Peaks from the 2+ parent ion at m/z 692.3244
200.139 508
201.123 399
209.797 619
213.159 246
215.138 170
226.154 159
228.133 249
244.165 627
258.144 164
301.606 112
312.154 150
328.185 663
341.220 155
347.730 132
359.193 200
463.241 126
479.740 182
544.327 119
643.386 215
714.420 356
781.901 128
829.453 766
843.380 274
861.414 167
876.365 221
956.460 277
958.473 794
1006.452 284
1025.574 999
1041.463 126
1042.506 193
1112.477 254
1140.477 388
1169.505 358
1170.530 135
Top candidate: LTYYTPDYTPK with a sodium ion in place of a proton (+21.982 Da) (unlocalised) (90%)
Neutral mass: 1382.634 Da
Fragment annotation: y3-NH3 = 328.185, y2 = 244.165, b9 = 1140.477, y9 = 1169.505, y8 = 1006.452, y7 = 843.380, a9 = 1112.477, b7 = 876.365, b2 = 215.138, y2-H2O = 226.154

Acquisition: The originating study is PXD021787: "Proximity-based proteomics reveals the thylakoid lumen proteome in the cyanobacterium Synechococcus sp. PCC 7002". Organisms in this study: Synechococcus sp. and Picosynechococcus sp. PCC 7002. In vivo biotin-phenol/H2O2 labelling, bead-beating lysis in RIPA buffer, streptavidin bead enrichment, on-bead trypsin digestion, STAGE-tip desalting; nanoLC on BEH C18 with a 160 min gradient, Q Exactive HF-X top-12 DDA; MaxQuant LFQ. Sample details: strain: PCC 7002; material: cells; medium: A+ medium, 37 °C, continuous light; treatment: biotin-phenol 2.5 mM 30 min then H2O2 10 mM 1 min (APEX2 labelling); extract: streptavidin enrichment of biotinylated proteins, on-bead trypsin digest. Proteolysis: trypsin. Tandem mass spectra were obtained on Q Exactive HF-X. Fragment peaks have been charge-reduced to 1+ wherever their charge could be determined.